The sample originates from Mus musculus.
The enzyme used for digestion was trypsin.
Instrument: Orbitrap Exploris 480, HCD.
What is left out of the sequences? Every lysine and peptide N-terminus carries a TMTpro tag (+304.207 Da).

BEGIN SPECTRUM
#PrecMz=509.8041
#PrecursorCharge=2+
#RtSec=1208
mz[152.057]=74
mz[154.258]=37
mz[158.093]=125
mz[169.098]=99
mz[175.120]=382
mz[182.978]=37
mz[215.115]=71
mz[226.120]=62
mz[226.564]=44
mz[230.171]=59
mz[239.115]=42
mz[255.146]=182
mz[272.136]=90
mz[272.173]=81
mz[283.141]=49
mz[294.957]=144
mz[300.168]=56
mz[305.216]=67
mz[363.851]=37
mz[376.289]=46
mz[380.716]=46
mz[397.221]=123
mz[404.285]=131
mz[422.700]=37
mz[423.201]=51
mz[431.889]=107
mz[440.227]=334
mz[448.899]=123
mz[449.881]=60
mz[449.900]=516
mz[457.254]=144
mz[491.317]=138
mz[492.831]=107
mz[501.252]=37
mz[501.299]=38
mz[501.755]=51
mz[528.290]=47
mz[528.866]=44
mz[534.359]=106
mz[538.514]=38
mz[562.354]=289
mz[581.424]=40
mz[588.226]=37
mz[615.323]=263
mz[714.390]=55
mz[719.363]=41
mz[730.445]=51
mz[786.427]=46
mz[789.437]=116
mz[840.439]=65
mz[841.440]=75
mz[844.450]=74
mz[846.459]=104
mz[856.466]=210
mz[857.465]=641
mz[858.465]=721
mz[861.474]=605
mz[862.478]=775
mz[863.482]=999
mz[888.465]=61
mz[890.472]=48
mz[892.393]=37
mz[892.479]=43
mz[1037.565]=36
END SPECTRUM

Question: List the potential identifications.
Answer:
1. VSAPAGGR - confident, 98%

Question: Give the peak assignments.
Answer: 175.120 y1, 440.227 y5-17, 562.354 b3, 615.323 y7, 457.254 y5, 491.317 b2, 404.285 b1, 158.093 y1-17, 534.359 a3, 272.136 y3-17, 215.115 y2-17, 305.216 cleaved tag, 226.120 internal PAG, 730.445 b5, 283.141 internal PAGG, 528.290 y6, 376.289 a1